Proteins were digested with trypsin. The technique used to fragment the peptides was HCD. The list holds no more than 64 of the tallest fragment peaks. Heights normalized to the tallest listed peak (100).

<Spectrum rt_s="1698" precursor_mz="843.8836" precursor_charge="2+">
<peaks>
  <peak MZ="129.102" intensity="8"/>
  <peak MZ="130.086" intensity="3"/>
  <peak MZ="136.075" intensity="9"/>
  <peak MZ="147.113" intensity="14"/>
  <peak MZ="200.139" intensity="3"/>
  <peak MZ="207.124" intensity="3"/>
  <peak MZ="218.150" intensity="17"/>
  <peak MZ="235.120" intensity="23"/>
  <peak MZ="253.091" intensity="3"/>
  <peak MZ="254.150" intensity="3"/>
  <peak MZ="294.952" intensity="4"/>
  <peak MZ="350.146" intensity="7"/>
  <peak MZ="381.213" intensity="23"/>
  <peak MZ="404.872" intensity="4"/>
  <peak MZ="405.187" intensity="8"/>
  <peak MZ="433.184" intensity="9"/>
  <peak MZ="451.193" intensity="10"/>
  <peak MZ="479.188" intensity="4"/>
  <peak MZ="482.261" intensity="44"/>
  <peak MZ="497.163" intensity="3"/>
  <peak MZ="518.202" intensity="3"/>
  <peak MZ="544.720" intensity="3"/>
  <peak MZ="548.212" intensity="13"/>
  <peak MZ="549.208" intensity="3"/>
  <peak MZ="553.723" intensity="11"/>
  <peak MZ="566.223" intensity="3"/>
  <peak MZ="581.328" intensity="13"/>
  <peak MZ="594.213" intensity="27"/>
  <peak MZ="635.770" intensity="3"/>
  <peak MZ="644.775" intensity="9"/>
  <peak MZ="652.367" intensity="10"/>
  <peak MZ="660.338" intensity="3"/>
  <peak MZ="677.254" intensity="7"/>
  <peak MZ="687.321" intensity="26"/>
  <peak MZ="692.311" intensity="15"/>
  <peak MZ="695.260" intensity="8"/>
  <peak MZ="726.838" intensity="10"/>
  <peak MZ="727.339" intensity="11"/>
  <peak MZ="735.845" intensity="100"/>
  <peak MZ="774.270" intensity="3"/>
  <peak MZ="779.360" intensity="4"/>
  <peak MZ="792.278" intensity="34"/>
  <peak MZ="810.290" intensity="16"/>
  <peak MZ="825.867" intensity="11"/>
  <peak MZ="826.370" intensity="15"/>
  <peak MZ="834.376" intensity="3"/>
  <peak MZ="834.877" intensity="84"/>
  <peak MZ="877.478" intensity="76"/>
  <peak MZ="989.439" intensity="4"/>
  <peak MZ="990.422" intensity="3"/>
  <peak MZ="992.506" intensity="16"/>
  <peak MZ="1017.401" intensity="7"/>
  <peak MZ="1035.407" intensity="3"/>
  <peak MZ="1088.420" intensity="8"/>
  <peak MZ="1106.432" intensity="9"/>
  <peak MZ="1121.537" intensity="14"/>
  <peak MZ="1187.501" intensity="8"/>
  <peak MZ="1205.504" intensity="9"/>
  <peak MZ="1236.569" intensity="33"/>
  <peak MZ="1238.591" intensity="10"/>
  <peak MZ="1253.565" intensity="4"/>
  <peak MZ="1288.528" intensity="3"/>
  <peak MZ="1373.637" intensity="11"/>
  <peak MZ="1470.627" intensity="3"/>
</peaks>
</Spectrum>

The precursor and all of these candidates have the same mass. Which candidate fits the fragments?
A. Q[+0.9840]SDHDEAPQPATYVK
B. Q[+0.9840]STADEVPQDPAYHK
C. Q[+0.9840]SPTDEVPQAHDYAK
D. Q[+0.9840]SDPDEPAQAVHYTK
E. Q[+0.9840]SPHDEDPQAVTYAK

Q[+0.9840]SPHDEDPQAVTYAK, candidate E. How many b and y ions does each candidate match? 6 for A, 3 for B, 7 for C, 3 for D and 23 for E.

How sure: high
Peak labels:
| m/z | ion |
|---|---|
| 129.102 | y1-H2O |
| 130.086 | y1-NH3 |
| 136.075 | immonium Y |
| 147.113 | y1 |
| 200.139 | y2-H2O |
| 207.124 | internal PH-CO |
| 218.150 | y2 |
| 235.120 | internal PH |
| 253.091 | internal HD |
| 350.146 | internal PHD |
| 381.213 | y3 |
| 433.184 | b4-H2O |
| 451.193 | b4 |
| 479.188 | internal PHDE |
| 482.261 | y4 |
| 497.163 | internal HDED |
| 518.202 | b9^2 |
| 544.720 | b10-H2O^2 |
| 548.212 | b5-H2O |
| 553.723 | b10^2 |
| 566.223 | b5 |
| 581.328 | y5 |
| 594.213 | internal PHDED |
| 644.775 | b12-H2O^2 |
| 652.367 | y6 |
| 660.338 | internal PQAVTY |
| 677.254 | b6-H2O |
| 687.321 | y12^2 |
| 695.260 | b6 |
| 726.838 | y13-H2O^2 |
| 727.339 | y13-NH3^2 |
| 735.845 | y13^2 |
| 779.360 | y14^2 |
| 792.278 | b7-H2O |
| 810.290 | b7 |
| 834.877 | parent-H2O^2 |
| 877.478 | y8 |
| 992.506 | y9 |
| 1017.401 | b9-H2O |
| 1035.407 | b9 |
| 1088.420 | b10-H2O |
| 1106.432 | b10 |
| 1121.537 | y10 |
| 1187.501 | b11-H2O |
| 1205.504 | b11 |
| 1236.569 | y11 |
| 1288.528 | b12-H2O |
| 1373.637 | y12 |